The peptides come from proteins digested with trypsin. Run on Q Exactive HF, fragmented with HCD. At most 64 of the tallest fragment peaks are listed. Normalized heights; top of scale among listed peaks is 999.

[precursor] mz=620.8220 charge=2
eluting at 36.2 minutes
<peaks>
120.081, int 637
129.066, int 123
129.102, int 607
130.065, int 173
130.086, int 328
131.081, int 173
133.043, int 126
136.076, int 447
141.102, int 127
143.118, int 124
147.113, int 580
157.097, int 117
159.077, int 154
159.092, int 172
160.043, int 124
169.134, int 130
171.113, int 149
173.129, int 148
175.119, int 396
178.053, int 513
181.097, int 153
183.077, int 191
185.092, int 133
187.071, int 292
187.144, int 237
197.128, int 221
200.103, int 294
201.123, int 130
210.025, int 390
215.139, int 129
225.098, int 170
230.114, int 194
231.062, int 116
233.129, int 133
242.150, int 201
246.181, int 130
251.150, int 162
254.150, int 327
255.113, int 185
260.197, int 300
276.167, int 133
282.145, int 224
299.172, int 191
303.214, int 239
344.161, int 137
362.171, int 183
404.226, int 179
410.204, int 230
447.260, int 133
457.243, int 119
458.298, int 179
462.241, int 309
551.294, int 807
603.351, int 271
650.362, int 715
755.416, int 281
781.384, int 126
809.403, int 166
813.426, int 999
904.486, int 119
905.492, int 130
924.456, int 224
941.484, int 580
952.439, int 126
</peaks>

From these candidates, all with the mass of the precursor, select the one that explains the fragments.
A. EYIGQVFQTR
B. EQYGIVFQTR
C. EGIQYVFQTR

Result: C, EGIQYVFQTR.

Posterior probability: 99%
Identified fragments:
  120.081 immonium F
  136.076 immonium Y
  159.077 a2
  175.119 y1
  187.071 b2
  276.167 y2
  282.145 b3-H2O
  299.172 int. GIQ
  404.226 y3
  410.204 b4-H2O
  462.241 y7-H2O++
  551.294 y4
  650.362 y5
  813.426 y6
  924.456 y7-NH3
  941.484 y7